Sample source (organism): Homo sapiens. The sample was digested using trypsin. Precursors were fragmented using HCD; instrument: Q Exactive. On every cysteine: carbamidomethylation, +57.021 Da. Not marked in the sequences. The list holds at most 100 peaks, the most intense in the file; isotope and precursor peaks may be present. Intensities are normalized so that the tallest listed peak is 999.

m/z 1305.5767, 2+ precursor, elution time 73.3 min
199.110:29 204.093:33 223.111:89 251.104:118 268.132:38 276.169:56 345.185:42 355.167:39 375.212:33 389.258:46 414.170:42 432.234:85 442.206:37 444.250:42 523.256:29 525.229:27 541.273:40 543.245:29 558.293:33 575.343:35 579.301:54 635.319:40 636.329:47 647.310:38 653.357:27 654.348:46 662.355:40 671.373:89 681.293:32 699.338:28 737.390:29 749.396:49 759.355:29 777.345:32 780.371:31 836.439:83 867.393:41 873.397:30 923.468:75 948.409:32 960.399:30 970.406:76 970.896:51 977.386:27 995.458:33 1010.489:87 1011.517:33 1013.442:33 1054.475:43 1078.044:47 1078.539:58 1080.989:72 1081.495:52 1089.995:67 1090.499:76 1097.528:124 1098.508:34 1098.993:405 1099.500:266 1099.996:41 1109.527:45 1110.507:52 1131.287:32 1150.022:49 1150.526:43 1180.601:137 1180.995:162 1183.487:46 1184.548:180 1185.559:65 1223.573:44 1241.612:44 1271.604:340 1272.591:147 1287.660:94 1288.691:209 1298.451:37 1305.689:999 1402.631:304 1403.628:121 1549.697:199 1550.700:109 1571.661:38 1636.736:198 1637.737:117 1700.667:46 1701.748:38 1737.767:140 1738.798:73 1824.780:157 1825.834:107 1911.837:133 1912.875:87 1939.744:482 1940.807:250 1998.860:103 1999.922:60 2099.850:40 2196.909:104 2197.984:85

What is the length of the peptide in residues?
Its length is 24 residues.

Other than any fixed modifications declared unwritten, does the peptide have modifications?
No reportable modification.

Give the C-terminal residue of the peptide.
That is arginine (R).

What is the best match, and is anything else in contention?
SYYPTSSSTSFMSSSSSSSSWLTR
Probability: 90%

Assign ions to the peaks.
* 199.110 = int(PT)
* 223.111 = a2
* 251.104 = b2
* 276.169 = y2
* 389.258 = y3
* 414.170 = b3
* 558.293 = y4-NH3
* 575.343 = y4
* 662.355 = y5
* 681.293 = b6-H2O
* 749.396 = y6
* 836.439 = y7
* 923.468 = y8
* 1010.489 = y9
* 1089.995 = y21-H2O++
* 1090.499 = y21-H2O++ M+1
* 1097.528 = y10
* 1098.993 = y21++
* 1099.500 = y21++ M+1
* 1099.996 = y21++ M+2
* 1184.548 = y11
* 1185.559 = y11 M+1
* 1271.604 = y12
* 1402.631 = y13
* 1403.628 = y13 M+1
* 1549.697 = y14
* 1550.700 = y14 M+1
* 1636.736 = y15
* 1637.737 = y15 M+1
* 1737.767 = y16
* 1824.780 = y17
* 1911.837 = y18
* 1998.860 = y19

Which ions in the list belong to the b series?
b2 and b3.

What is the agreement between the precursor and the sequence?
Calculated m/z: 1305.5687; error: +6.2 ppm.

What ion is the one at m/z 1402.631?
The signal at m/z 1402.631 corresponds to y13, namely the last 13 residues (MSSSSSSSSWLTR), charge 1+.